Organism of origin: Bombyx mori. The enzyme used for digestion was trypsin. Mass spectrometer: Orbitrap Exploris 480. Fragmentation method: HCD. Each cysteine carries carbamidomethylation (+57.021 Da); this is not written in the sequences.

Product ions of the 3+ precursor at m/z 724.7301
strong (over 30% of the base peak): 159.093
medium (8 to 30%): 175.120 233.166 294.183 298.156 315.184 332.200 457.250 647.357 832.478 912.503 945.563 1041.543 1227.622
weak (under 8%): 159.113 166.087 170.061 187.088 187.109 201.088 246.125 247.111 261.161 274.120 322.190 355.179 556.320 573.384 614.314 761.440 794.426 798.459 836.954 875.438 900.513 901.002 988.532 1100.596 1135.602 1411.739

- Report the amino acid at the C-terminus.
  Lysine (K).

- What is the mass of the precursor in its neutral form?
  2171.168 Da, obtained as 3 × (m/z − 1.00728).

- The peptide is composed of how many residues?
  The peptide is 17 residues long.

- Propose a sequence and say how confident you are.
  - VSWKFIALWENNKVYFK | 0.99

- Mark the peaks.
  159.093	imm. W
159.113	a2
187.109	b2
233.166	FI-CO internal
246.125	SW-CO internal
261.161	FI internal
274.120	SW internal
294.183	y2
315.184	WK internal
332.200	FIA internal
355.179	b3-H2O
457.250	y3
556.320	y4
614.314	y9++
761.440	b6
798.459	y6
832.478	b7
900.513	y14++
912.503	y7
945.563	b8
1041.543	y8
1227.622	y9
1411.739	y11

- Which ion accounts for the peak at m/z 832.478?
  That peak, m/z 832.478, is b7: the first 7 residues (VSWKFIA), charge 1+.